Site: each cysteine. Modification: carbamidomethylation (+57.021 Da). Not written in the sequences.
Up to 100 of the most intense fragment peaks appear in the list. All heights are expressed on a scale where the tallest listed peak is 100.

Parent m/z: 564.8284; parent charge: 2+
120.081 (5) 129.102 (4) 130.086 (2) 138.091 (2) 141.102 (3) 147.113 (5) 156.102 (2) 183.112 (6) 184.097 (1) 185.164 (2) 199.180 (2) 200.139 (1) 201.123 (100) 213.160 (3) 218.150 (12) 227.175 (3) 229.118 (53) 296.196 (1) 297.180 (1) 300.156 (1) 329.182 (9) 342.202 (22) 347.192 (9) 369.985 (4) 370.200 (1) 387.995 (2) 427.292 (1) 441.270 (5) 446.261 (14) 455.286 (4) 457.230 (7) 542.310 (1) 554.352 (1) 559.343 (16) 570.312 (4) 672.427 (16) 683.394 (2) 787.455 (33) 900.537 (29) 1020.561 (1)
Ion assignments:
  201.123 a2
  229.118 b2
  787.455 y7
  900.537 y8
  342.202 b3
  559.343 y5
  672.427 y6
  446.261 y4
  218.150 y2
  329.182 y3-H2O
  347.192 y3
  457.230 b4
  441.270 internal DILV
  147.113 y1
  455.286 internal LLDI
  129.102 y1-H2O
  570.312 b5
  227.175 internal LL
  213.160 internal LV
  130.086 y1-NH3
  199.180 internal LL-CO
  185.164 internal LV-CO
  683.394 b6
  300.156 internal VEA
  200.139 y2-H2O
Sequence: DLLDILVEAK
Match probability: 99%
Alternative assignments: -
Modifications: none; Precursor mass error: -1.4 ppm; Matched intensity: 92%; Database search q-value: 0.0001; Observed mass: 1127.642 Da

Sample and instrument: This sample is of Danio rerio origin. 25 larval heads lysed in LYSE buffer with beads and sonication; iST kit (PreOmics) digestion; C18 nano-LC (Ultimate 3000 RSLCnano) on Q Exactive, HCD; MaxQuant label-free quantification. Conditions of this sample: material: larval heads. Digested with trypsin. Instrument = Q Exactive. Processing: isotope clusters collapsed and converted to charge 1; other peaks left as measured.